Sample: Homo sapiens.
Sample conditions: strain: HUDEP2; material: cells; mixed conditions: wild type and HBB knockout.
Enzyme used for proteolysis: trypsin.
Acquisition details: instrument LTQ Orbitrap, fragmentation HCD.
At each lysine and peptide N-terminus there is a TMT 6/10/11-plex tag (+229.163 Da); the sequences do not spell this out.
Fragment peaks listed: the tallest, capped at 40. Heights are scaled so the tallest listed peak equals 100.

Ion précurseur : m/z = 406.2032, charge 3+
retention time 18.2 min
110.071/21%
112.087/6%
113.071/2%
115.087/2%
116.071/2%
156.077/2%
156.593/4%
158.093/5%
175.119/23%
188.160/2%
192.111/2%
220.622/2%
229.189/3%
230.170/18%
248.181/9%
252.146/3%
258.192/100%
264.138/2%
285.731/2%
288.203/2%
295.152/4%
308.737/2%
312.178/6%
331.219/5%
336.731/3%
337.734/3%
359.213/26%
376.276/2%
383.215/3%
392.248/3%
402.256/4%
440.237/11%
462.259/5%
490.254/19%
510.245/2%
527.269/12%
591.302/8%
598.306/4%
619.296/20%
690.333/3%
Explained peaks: imm(H) (110.071), imm(R-NH3) (112.087), y(2)++ (156.593), y(1)-NH3 (158.093), y(1) (175.119), y(3)++ (192.111), y(4)++ (220.622), cleaved tag (230.170), y(5)++ (264.138), y(2)-NH3 (295.152), y(2) (312.178), a(1) (331.219), b(1) (359.213), y(3) (383.215), y(4) (440.237), a(2) (462.259), b(2) (490.254), y(5)-NH3 (510.245), y(5) (527.269), a(3) (591.302), y(6) (598.306), b(3) (619.296), b(4) (690.333)
Candidate sequences:
* EMEASGAHR, 99%
Chemical formula: C46[13C]4H82N15[15N]O17S | Theoretical neutral mass: 1215.5869 Da | Source protein: Coiled-coil domain-containing protein 174 (CCDC174, Q6PII3) | Species: Homo sapiens | Observed mass: 1215.588 Da | Residues the ladder does not order: none